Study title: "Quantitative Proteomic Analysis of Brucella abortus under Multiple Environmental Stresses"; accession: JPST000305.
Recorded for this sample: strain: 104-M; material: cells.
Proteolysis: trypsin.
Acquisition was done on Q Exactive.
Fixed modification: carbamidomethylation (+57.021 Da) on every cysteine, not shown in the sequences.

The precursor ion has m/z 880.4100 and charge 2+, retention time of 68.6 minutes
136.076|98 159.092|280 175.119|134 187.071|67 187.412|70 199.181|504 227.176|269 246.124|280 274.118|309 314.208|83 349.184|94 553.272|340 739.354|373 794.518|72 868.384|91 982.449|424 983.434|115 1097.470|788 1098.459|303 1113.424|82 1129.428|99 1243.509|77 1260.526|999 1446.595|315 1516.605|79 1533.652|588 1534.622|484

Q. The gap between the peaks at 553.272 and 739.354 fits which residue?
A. Gap of 186.082 observed, consistent with residue mass 186.079 for tryptophan (W).

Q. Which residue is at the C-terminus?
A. Arginine, symbol R.

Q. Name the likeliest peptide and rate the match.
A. ILSWYDNEWGFSSR
Estimated probability: 99%

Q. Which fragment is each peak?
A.
- 136.076: imm(Y)
- 159.092: imm(W)
- 175.119: y1
- 199.181: a2
- 227.176: b2
- 246.124: int(SW-28)
- 274.118: int(SW)
- 314.208: b3
- 349.184: y3
- 553.272: y5
- 739.354: y6
- 868.384: y7
- 982.449: y8
- 1097.470: y9
- 1243.509: y10-17
- 1260.526: y10
- 1446.595: y11
- 1516.605: y12-17
- 1533.652: y12

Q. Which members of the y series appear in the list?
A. y1, y3, y5, y6, y7, y8, y9, y10, y11 and y12.

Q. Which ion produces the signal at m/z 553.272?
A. m/z: 553.272 | Ion: y5 | Description: the last 5 residues (GFSSR), charge 1+

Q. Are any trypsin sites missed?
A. No missed cleavages.